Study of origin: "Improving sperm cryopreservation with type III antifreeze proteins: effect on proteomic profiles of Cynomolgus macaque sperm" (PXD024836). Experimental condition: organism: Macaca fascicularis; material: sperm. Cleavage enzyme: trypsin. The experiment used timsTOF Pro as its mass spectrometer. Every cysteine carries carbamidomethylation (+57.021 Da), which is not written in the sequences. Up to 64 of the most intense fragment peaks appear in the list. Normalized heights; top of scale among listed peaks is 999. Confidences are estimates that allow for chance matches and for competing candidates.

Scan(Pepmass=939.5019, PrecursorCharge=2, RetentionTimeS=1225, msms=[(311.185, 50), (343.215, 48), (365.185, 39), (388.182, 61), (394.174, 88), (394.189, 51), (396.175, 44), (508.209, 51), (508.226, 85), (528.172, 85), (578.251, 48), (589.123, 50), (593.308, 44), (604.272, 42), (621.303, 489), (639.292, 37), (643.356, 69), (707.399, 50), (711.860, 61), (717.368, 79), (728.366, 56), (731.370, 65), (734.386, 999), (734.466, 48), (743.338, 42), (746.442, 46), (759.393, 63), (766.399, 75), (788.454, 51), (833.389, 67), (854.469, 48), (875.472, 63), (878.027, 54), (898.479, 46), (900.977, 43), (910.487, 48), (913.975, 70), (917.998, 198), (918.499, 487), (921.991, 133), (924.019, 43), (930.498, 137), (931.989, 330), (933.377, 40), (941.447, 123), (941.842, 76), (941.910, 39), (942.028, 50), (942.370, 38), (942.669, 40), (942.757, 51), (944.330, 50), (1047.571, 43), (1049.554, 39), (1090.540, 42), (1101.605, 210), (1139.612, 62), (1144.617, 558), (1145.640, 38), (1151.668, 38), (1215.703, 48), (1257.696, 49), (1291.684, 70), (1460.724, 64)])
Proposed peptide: GAHQNIIPASTGAAKAVTK(+43.01) [20%]; GAHQNIIPASTGAAK(+43.01)AVTK [15%]; something unlisted [65%]
Too few site-determining ions to place the modification firmly.
Annotated peaks (top candidate): b4 at 394.174; b5 at 508.226; a6 at 593.308; b6-NH3 at 604.272; b6 at 621.303; b7-NH3 at 717.368; b7 at 734.386; y8 at 788.454; y17²⁺ at 875.472; precursor-H2O²⁺ at 930.498; y11 at 1047.571; b11 at 1090.540; y12 at 1144.617; y13 at 1257.696